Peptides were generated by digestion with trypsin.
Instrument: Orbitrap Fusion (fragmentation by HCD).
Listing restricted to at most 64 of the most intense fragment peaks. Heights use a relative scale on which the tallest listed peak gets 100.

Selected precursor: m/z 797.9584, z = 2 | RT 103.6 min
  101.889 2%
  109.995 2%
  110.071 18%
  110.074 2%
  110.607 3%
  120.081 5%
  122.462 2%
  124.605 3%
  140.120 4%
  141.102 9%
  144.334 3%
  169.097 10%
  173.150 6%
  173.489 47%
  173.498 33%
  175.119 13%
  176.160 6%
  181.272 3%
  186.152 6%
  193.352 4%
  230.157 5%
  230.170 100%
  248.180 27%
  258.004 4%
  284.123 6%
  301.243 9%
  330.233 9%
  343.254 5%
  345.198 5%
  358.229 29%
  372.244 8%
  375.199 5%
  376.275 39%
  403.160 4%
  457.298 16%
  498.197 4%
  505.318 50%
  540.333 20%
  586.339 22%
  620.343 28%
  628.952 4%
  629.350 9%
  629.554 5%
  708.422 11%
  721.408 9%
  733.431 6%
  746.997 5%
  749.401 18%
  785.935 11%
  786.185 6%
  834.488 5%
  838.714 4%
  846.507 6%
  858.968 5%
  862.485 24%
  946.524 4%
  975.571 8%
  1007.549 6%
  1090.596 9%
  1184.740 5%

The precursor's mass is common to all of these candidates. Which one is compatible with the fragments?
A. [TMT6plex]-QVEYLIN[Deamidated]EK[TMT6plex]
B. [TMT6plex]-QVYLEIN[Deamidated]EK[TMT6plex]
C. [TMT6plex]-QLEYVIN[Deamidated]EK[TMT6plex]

The answer is A, [TMT6plex]-QVEYLIN[Deamidated]EK[TMT6plex].

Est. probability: 0.99
Matched peaks:
  376.275 y(1)
  505.318 y(2)
  620.343 y(3)
  733.431 y(4)
  846.507 y(5)
  358.229 b(1)
  457.298 b(2)
  586.339 b(3)
  749.401 b(4)
  862.485 b(5)
  975.571 b(6)
  1090.596 b(7)
  330.233 a(1)
  721.408 a(4)
  834.488 a(5)
  230.170 cleaved tag